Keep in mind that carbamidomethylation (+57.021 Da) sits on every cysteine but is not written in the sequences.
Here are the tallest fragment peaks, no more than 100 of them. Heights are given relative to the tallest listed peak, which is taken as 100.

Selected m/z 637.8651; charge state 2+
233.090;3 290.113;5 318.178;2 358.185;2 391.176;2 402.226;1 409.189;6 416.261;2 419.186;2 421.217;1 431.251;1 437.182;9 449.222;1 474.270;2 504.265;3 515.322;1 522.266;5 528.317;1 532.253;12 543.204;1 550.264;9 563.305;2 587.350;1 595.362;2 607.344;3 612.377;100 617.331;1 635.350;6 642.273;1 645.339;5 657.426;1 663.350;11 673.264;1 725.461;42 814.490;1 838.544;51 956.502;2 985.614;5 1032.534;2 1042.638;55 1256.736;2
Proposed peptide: TMGFLIPVIQR
Confidence: 99%
PTMs: none
Molecular formula: C59H99N15O14S
Calculated monoisotopic mass: 1273.7217 Da
Bonds covered: 8 of 10
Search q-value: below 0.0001
Organism: Periconia digitata
Residues the ladder does not order: I9-R11
Peak identities:
y3	416.261
y4	515.322
y5	612.377
y6	725.461
y7	838.544
y8	985.614
y9	1042.638
y10++	587.350
b2	233.090
b3	290.113
b4	437.182
b5	550.264
b6	663.350
y5-NH3	595.362
b5-H2O	532.253
b6-H2O	645.339
a4	409.189
a6	635.350
GFL internal	318.178

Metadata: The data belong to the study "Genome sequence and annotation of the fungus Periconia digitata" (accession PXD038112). The sample material stems from Periconia digitata. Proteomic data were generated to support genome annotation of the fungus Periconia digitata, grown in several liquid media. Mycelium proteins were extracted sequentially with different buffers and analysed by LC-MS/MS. Conditions of this sample: strain: Y3 (CNCM I-4278); material: mycelium. Digestion: trypsin. Instrument = timsTOF Pro.